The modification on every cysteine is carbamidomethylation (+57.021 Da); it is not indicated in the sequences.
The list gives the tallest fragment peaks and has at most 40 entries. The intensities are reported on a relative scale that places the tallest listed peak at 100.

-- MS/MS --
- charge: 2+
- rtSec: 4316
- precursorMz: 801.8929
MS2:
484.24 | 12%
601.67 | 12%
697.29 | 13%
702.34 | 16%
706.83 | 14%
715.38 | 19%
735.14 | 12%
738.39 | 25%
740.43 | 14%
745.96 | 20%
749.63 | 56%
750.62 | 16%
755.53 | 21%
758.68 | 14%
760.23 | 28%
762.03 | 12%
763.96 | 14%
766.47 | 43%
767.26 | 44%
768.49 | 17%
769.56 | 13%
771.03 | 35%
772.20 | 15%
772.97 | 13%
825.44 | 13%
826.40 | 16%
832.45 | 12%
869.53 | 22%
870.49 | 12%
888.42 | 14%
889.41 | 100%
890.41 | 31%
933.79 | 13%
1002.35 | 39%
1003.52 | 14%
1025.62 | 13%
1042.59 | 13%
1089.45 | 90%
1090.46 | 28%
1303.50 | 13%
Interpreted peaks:
- 715.38: y6
- 889.41: y8
- 1002.35: y9
- 1089.45: y10
- 1303.50: y12
- 888.42: b9
- 697.29: y6-H2O
- 890.41: y8 13C
- 1003.52: y9 13C
- 1090.46: y10 13C
Interpretation: VEADVSLSSM(ox)QGDLK(+8) (55%); or anything else (45%)
Observed mass: 1601.771 Da

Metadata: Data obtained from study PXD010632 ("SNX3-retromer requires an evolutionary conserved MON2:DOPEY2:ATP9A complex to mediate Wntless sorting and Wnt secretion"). organism=Homo sapiens. The sample: strain: RPE-1; material: cell lysate; extract: GFP nanotrap immunoprecipitation; silac channels: GFP (light), GFP-SNX3 (medium), GFP-SNX12 (heavy). Digested with trypsin. Recorded with CID fragmentation (instrument: LTQ Orbitrap Velos). Fragments were measured at unit resolution, so match them within 0.5 m/z.